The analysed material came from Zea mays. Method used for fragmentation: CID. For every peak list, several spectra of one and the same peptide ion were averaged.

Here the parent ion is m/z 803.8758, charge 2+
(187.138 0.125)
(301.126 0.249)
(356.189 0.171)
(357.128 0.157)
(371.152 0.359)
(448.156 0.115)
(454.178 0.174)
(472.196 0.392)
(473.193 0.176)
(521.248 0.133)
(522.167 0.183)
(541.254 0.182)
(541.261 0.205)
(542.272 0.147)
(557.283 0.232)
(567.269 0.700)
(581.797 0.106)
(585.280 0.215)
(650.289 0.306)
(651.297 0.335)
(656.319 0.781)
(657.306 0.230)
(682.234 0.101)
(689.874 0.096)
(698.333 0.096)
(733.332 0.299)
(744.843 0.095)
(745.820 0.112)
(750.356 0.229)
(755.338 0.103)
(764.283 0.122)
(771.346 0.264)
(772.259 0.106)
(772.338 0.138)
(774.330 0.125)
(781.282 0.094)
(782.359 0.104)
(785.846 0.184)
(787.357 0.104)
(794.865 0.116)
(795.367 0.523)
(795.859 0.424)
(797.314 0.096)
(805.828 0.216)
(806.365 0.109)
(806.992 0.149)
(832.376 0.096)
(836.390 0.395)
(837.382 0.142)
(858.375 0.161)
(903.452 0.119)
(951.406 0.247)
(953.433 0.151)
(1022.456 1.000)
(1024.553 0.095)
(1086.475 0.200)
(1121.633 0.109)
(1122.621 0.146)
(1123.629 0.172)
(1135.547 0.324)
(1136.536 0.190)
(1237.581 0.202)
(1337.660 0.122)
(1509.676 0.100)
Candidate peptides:
  PGDTTIADSVESSAEK	0.99
Modified residues: none
Elemental formula: C65H107N17O30
Matched intensity: 57%
Cleavages seen: 9 of 15
Order taken from the database: G2-T4, S12-K16
Interpreted peaks: 371.152 = b4+ | 454.178 = b5-H2O+ | 472.196 = b5+ | 473.193 = b5+ M+1 | 521.248 = y5+ | 557.283 = a6+ | 567.269 = b6-H2O+ | 585.280 = b6+ | 650.289 = y6+ | 656.319 = b7+ | 755.338 = y15++ | 771.346 = b8+ | 772.338 = b8+ M+1 | 794.865 = prec-H2O++ | 795.367 = prec-NH3++ | 795.859 = prec-NH3++ M+1 | 836.390 = y8+ | 837.382 = y8+ M+1 | 858.375 = b9+ | 951.406 = y9+ | 1022.456 = y10+ | 1086.475 = b11+ | 1135.547 = y11+ | 1136.536 = y11+ M+1 | 1509.676 = y15+